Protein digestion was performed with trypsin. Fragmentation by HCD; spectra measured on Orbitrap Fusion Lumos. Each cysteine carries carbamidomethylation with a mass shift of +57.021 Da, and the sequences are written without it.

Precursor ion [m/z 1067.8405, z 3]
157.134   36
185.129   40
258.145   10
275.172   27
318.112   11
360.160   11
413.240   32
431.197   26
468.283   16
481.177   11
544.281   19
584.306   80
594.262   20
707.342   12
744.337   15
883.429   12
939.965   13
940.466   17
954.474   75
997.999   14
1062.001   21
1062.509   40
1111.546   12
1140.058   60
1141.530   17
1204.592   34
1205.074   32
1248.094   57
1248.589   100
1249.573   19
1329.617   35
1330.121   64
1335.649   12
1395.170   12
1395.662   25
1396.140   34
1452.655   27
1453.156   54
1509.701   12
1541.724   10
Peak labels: y2 at 275.172; y5 at 584.306; y6 at 744.337; y8 at 954.474; y11 at 1335.649; y15^2+ at 883.429; y16^2+ at 939.965; y18^2+ at 1062.001; y19^2+ at 1111.546; y20^2+ at 1140.058; y22^2+ at 1248.094; y23^2+ at 1329.617; y25^2+ at 1452.655; b2 at 185.129; b4 at 413.240; b5 at 544.281; b6 at 707.342; y2-NH3 at 258.145; a2 at 157.134; GEM internal at 318.112; IDM internal at 360.160; LGEM internal at 431.197; y16^2+ isotope at 940.466; y18^2+ isotope at 1062.509; y22^2+ isotope at 1248.589; y23^2+ isotope at 1330.121; y25^2+ isotope at 1453.156
Proposed peptide: ALIDMYSEGVEDLGEMIMHLPLCPPDQK (almost certain, 99%)
Mods: only the fixed ones | Chemical formula: C139H221N33O45S4 | Share of listed intensity explained: 78% | Bonds covered: 15 of 27 | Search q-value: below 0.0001